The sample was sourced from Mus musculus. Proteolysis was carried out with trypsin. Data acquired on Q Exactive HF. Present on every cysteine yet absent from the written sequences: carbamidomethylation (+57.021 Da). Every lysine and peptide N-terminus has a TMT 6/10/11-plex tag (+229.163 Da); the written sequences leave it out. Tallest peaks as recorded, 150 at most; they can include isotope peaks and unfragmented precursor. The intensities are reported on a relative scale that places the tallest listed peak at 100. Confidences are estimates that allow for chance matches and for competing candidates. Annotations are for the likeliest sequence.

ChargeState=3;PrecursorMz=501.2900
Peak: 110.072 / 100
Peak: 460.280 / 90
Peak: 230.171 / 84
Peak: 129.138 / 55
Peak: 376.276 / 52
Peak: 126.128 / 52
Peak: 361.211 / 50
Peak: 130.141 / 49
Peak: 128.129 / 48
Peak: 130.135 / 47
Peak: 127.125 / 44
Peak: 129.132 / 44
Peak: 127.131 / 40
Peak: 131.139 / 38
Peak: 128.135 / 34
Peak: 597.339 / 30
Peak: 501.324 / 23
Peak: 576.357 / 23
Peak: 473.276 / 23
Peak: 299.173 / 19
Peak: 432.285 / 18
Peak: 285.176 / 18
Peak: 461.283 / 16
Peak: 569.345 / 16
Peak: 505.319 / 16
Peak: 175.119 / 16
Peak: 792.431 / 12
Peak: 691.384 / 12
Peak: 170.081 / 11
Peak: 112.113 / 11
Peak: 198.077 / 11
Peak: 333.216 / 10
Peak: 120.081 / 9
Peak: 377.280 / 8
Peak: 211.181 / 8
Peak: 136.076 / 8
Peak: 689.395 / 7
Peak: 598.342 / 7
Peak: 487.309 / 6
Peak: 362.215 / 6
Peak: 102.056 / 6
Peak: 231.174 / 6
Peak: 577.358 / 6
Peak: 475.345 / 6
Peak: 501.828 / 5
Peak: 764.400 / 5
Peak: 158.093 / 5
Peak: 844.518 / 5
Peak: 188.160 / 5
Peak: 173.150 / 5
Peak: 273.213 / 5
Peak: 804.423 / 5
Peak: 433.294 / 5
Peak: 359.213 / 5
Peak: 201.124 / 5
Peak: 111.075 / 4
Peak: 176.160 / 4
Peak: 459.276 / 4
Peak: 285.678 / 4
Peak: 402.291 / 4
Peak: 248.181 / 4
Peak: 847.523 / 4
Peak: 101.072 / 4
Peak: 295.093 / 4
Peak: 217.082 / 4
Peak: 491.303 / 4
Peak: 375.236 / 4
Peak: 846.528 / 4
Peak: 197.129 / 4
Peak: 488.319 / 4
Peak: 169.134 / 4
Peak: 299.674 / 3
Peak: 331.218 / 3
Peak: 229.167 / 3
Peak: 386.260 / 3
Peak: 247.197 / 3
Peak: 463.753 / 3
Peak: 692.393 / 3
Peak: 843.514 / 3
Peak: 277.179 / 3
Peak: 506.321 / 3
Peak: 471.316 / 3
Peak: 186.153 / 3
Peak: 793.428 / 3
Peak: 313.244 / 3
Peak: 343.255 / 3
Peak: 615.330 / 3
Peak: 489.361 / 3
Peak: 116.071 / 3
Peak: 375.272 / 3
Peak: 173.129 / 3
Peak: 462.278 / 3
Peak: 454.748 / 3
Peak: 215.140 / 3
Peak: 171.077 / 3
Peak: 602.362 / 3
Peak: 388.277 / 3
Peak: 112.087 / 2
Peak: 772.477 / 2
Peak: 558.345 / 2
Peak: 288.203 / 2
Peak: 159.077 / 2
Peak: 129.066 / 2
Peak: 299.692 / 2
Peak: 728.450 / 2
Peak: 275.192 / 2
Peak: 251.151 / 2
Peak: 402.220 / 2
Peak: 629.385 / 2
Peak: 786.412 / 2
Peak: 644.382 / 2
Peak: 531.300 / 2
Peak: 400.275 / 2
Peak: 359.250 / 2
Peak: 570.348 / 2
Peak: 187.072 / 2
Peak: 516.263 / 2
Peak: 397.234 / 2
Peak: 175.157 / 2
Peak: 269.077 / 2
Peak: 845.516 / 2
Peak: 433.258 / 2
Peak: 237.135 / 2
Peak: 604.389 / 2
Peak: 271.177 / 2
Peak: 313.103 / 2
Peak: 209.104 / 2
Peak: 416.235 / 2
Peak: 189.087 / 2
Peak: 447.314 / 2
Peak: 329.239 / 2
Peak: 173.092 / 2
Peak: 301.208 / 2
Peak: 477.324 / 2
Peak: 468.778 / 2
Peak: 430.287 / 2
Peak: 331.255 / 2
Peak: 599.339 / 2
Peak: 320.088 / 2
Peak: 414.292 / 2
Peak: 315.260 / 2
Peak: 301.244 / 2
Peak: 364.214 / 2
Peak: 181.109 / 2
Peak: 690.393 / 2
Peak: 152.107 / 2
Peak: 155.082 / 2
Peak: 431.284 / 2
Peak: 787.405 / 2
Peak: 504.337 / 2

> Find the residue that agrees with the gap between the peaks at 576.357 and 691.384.
Measured gap 115.027 versus residue mass 115.027: a match to aspartate (D).

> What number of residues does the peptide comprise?
9 amino acid residues.

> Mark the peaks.
376.28 is y_1 | 505.32 is y_2 | 576.36 is y_3 | 691.38 is y_4 | 792.43 is y_5 | 361.21 is b_1 | 460.28 is b_2 | 597.34 is b_3 | 299.17 is b_3++ | 463.75 is b_6++ | 359.25 is y_1-NH3 | 487.31 is y_2-H2O | 558.35 is y_3-H2O | 397.23 is b_5-H2O++ | 454.75 is b_6-H2O++ | 333.22 is a_1 | 432.29 is a_2 | 569.35 is a_3 | 159.08 is int(DA-CO) | 187.07 is int(DA) | 189.09 is int(TD-CO) | 197.13 is int(LT-H2O) | 215.14 is int(LT) | 217.08 is int(TD) | 237.14 is int(VH) | 251.15 is int(HL) | 102.06 is imm(E) | 110.07 is imm(H) | 230.17 is tag ion | 126.13 is tag reporter | 127.13 is tag reporter | 127.13 is tag reporter | 128.13 is tag reporter | 128.14 is tag reporter | 129.13 is tag reporter | 129.14 is tag reporter | 130.14 is tag reporter | 130.14 is tag reporter | 131.14 is tag reporter | 111.08 is imm(H) 13C | 231.17 is tag ion 13C | 299.67 is b_3++ 13C | 362.22 is b_1 13C | 377.28 is y_1 13C | 461.28 is b_2 13C | 506.32 is y_2 13C | 570.35 is a_3 13C | 577.36 is y_3 13C | 598.34 is b_3 13C | 692.39 is y_4 13C | 793.43 is y_5 13C

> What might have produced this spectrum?
MVHLTDAEK, very strong

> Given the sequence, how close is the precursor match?
Theoretical m/z 501.2865; mass error +7.0 ppm.